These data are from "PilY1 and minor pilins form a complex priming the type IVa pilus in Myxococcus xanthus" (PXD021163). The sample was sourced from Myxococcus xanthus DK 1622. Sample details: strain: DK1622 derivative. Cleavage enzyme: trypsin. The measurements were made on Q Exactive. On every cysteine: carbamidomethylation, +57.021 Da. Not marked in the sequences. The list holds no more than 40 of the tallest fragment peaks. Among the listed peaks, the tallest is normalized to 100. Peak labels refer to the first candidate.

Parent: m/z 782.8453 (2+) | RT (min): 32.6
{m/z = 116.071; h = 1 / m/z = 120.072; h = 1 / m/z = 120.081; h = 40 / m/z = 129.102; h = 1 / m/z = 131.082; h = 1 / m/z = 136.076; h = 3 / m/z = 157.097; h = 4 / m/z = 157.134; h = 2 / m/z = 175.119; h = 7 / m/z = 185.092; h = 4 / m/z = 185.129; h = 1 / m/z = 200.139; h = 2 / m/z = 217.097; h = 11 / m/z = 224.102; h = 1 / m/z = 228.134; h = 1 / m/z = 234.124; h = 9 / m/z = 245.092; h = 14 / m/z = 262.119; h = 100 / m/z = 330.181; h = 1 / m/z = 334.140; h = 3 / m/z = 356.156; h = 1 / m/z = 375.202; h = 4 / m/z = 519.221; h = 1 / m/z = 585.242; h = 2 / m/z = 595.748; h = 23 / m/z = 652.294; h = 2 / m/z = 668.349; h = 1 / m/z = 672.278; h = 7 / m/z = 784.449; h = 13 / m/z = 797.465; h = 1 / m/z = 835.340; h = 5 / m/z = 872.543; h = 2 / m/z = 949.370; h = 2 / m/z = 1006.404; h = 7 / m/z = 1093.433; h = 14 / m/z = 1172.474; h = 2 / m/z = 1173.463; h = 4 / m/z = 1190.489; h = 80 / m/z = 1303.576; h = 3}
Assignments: 175.119 = y1 +R | 585.242 = y4 +CSY | 672.278 = y5 +S | 835.340 = y6 +Y | 1006.404 = y8 +GN | 1093.433 = y9 +S | 1190.489 = y10 +P | 595.748 = y10 2+ | 1303.576 = y11 +I | 652.294 = y11 2+ | 262.119 = b2 +FN | 375.202 = b3 +I | 1172.474 = y10-H2O | 1173.463 = y10-NH3 | 245.092 = b2-NH3 | 234.124 = a2 | 157.097 = int. PS-CO | 185.092 = int. PS | 200.139 = int. NI-CO | 228.134 = int. NI | 356.156 = int. PSGN | 519.221 = int. PSGNY | 120.081 = immonium F | 136.076 = immonium Y
First choice: FNIPSGNYSCSYR 99%
Modifications: only the fixed ones
Elemental formula: C68H97N19O22S
Calculated monoisotopic mass: 1563.6776 Da
Intensity explained: 89%
Bond coverage: 8 of 12
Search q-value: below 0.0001
Organism: Myxococcus xanthus
Observed mass: 1563.676 Da